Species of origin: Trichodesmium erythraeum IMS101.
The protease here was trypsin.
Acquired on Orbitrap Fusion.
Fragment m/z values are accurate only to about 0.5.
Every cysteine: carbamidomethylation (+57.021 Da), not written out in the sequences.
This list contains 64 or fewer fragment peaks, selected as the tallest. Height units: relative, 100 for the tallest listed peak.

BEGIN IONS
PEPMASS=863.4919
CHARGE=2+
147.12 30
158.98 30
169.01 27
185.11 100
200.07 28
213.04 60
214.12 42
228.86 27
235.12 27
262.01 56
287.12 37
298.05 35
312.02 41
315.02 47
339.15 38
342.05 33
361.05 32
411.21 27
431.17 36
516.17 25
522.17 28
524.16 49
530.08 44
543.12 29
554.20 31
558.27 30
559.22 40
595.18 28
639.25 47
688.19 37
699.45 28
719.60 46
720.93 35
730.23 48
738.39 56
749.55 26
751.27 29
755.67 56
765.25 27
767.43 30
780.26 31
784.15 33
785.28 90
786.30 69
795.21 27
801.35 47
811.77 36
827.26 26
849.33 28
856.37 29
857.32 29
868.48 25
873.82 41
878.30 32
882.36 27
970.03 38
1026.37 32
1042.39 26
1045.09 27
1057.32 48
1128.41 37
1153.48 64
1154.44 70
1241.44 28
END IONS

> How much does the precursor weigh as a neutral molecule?
The expression (m/z − 1.00728) × 2 evaluates to 1724.969 Da.

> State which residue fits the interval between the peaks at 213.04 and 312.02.
The match is valine (V): gap 98.98, residue mass 99.07.

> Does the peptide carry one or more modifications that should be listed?
No reportable modification.

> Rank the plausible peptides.
VIVNFPSLAPEALLDK
Posterior probability: 0.99
Runners-up: none

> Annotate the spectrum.
185.11 -> a(2), 785.28 -> y(7), 1153.48 -> y(11), 213.04 -> b(2), 262.01 -> y(2), 312.02 -> b(3), 559.22 -> y(5), 688.19 -> y(6), 147.12 -> y(1), 856.37 -> y(8)

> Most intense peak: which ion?
Ion: a(2). m/z: 185.11. Corresponds to the first 2 residues (VI), charge 1+, minus CO.